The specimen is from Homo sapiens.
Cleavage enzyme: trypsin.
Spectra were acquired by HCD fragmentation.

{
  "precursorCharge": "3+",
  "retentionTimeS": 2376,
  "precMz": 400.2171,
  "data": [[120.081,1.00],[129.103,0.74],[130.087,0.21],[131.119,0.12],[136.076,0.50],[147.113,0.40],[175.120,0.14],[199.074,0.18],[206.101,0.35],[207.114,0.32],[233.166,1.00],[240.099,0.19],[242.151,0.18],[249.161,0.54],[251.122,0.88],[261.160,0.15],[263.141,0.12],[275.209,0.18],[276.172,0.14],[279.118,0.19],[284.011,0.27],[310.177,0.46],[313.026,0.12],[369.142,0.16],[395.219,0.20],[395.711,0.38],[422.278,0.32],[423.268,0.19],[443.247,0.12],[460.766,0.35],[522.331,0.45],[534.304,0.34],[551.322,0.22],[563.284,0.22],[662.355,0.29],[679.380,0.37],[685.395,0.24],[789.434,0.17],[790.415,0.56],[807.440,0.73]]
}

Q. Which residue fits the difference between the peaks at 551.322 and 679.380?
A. Observed 128.058, residue mass 128.059, matched to glutamine (Q).

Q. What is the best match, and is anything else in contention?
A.
1. MFIQQEFKK, probability 99%

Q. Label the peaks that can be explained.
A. 147.113: y1 +K, 275.209: y2 +K, 422.278: y3 +F, 551.322: y4 +E, 679.380: y5 +Q, 807.440: y6 +Q, 460.766: y7++ +I, 534.304: y8++ +F, 279.118: b2 +MF, 129.103: y1-H2O, 130.087: y1-NH3, 662.355: y5-NH3, 789.434: y6-H2O, 790.415: y6-NH3, 395.219: y6-H2O++, 395.711: y6-NH3++, 251.122: a2, 233.166: int(FI-CO), 242.151: int(IQ), 261.160: int(FI), 276.172: int(FK), 120.081: imm F

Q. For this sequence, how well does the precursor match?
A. The calculated value is m/z 400.2145, and the resulting error is +6.5 ppm.

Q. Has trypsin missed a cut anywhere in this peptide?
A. missed=1; after K8.

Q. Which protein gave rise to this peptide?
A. Tripartite motif-containing protein 44 (TRIM44, Q96DX7), residues 257 to 265.